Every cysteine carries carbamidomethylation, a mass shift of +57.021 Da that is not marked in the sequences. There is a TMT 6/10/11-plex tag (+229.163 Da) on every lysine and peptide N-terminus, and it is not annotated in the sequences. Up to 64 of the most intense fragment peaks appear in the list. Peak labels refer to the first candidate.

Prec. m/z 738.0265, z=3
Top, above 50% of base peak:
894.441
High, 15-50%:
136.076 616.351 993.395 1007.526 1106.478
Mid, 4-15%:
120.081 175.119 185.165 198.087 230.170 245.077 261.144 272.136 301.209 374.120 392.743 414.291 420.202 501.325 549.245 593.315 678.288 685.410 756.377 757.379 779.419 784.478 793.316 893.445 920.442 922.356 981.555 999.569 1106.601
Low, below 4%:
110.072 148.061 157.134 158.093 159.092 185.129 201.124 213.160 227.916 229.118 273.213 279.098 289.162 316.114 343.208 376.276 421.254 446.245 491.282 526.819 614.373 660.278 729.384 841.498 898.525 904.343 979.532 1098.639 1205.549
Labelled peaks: 175.119 y1+ +R; 289.162 y2+ +N; 420.202 y3+ +M; 549.245 y4+ +E; 678.288 y5+ +E; 793.316 y6+ +D; 922.356 y7+ +E; 993.395 y8+ +A; 1106.478 y9+ +L; 1205.549 y10+ +V; 301.209 b1+ +A; 414.291 b2+ +L; 501.325 b3+ +S; 616.351 b4+ +D; 779.419 b5+ +Y; 894.441 b6+ +D; 1007.526 b7+ +L; 1106.601 b8+ +V; 158.093 y1-NH3+; 272.136 y2-NH3+; 660.278 y5-H2O+; 904.343 y7-H2O+; 273.213 a1+; 979.532 a7+; 157.134 internal LA-CO; 185.129 internal LA; 185.165 internal LV-CO; 201.124 internal LS; 213.160 internal LV; 229.118 internal DL; 245.077 internal ED; 279.098 internal DY; 316.114 internal AED; 374.120 internal EDE; 136.076 immonium Y; 230.170 cleaved tag
Likeliest peptide: ALSDYDLVLAEDEEMNR
Reliability: 0.99
Chemical formula: C91[13C]4H151N22[15N]O35S
Precursor mass error: +0.4 ppm
Intensity explained: 76%
Bonds covered: 16 of 16
Neutral mass: 2211.058 Da
Specificity: one end was not made by the enzyme
Residues whose order the peaks leave open: none

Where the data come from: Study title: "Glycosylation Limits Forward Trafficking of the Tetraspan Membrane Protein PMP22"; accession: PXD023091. The sample was prepared from Homo sapiens. The sample was digested using trypsin. Fragmentation mode: HCD.